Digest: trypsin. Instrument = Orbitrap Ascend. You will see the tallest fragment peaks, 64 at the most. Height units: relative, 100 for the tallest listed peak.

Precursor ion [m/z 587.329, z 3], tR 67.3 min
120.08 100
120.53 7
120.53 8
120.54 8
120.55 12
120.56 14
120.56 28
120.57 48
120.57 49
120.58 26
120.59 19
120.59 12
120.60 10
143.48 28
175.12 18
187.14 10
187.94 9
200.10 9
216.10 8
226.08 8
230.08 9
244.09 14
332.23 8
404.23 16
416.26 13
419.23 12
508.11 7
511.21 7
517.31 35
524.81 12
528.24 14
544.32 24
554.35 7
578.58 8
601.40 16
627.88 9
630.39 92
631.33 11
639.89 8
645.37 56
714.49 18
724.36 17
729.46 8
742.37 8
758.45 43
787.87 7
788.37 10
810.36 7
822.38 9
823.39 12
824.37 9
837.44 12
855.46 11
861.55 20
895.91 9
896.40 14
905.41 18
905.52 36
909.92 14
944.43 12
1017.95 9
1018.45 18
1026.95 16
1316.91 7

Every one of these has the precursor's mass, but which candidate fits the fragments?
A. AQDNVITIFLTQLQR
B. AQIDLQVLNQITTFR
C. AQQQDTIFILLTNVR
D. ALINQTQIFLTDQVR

Answer: A
Matched b and y ions stand at 10 for A, 2 for B, 2 for C and 1 for D.

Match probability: 0.99
Peak identities: 175.12 y1; 416.26 y3; 544.32 y4; 645.37 y5; 758.45 y6; 905.52 y7; 200.10 b2; 528.24 b5; 742.37 b7; 855.46 b8; 511.21 b5-NH3; 724.36 b7-H2O; 837.44 b8-H2O; 120.08 F immonium